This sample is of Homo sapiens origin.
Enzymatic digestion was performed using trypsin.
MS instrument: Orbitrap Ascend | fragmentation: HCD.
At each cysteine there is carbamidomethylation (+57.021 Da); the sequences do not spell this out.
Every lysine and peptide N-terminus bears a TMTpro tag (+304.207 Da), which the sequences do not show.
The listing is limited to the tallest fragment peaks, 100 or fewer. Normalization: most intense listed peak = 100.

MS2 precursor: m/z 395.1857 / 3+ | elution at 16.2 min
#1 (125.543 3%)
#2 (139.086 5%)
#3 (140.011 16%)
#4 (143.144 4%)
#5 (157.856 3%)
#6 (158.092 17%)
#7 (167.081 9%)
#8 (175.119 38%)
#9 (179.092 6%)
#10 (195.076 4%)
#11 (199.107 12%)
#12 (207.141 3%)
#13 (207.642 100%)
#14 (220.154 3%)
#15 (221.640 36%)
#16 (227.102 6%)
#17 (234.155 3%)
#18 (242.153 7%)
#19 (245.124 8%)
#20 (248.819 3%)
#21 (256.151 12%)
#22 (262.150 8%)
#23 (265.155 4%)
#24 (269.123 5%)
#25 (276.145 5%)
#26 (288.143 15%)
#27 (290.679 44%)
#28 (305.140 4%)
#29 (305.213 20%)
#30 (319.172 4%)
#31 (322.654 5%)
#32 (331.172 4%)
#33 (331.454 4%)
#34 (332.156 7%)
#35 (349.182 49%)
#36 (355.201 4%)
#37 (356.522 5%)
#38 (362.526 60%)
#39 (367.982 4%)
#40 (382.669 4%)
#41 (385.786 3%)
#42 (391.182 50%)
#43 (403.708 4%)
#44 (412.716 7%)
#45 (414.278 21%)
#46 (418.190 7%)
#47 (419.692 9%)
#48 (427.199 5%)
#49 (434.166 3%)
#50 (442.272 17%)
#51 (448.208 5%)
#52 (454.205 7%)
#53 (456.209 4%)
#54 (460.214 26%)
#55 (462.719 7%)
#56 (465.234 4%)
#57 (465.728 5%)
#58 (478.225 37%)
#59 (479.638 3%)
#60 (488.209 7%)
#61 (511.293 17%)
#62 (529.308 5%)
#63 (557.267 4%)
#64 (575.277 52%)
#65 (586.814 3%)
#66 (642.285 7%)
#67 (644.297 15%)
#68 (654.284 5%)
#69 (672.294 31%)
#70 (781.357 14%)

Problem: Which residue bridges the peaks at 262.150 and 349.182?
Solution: Taking the difference yields 87.032, in agreement with serine (S), residue mass 87.032.

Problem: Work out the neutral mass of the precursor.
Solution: First m/z − 1.00728, then × 3: 1182.535 Da.

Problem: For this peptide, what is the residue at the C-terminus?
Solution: Arginine, R.

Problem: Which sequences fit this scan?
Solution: HS[+79.9663]PESSR
How sure: confident
Next best: none

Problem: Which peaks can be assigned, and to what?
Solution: y1+ +R at 175.12, y2+ +S at 262.15, y3+ +S at 349.18, y4+ +E at 478.23, y5+ +P at 575.28, y5++ at 288.14, b1+ +H at 442.27, b1++ at 221.64, b2++ +S[+79.9663] at 305.14, b4++ +PE at 418.19, y1-NH3+ at 158.09, y2-NH3+ at 245.12, y3-H2O+ at 331.17, y3-NH3+ at 332.16, y4-H2O+ at 460.21, y5-H2O+ at 557.27, y6-H3PO4+ at 644.30, y6-H3PO4++ at 322.65, b2-H3PO4+ at 511.29, b2-H3PO4++ at 256.15, b5-H3PO4++ at 412.72, a1+ at 414.28, prec-H3PO4+++ at 362.53, internal-PE-CO at 199.11, internal-PE at 227.10, tag ion at 305.21

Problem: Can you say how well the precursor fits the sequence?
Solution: theoretical_mz=395.1858; error=-0.2 ppm.

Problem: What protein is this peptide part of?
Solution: Golgi-associated plant pathogenesis-related protein 1 (GLIPR2, Q9H4G4), residues 54 to 60.

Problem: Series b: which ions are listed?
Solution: b1, b2 and b4.